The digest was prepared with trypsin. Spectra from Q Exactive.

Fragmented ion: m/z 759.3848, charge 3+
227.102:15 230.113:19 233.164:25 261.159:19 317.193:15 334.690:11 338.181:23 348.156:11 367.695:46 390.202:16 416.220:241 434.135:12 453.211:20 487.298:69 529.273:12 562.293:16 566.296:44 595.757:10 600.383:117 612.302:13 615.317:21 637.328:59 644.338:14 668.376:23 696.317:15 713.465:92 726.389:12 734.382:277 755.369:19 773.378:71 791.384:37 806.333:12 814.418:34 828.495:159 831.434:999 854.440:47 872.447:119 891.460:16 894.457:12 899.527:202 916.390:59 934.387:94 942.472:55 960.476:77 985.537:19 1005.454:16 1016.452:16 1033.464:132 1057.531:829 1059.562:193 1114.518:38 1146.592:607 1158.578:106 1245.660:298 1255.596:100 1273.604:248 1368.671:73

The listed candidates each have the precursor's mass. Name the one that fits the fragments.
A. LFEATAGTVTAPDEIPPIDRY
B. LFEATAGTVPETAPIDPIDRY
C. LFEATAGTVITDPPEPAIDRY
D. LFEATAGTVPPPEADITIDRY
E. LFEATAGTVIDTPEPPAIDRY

The answer is LFEATAGTVIDTPEPPAIDRY, option E.

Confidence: 0.99
Peak annotations: [(227.102, "int(PE)"), (233.164, "a2"), (261.159, "b2"), (338.181, "y2"), (348.156, "int(FEA)"), (367.695, "y6++"), (390.202, "b3"), (416.220, "y7++"), (453.211, "y3"), (529.273, "y9++"), (562.293, "b5"), (566.296, "y4"), (615.317, "b6-H2O"), (637.328, "y5"), (734.382, "y6"), (773.378, "b8-H2O"), (791.384, "b8"), (814.418, "y7-NH3"), (831.434, "y7"), (872.447, "b9-H2O"), (942.472, "y8-H2O"), (960.476, "y8"), (985.537, "b10-H2O"), (1057.531, "y9"), (1158.578, "y10"), (1255.596, "y11-H2O"), (1273.604, "y11"), (1368.671, "y12-H2O")]
Probable co-eluting peptide: TQIESSC[+57.0215]AGVVSC[+57.0215]ADILAVAAR (3+, m/z 760.04): b2 230.113, y3 317.193, y5 487.298, y6 600.383, y7 713.465, b7 806.333, y8 828.495, y9 899.527, b9 934.387, b10 1033.464, y10 1059.562, y11 1146.592, y12 1245.660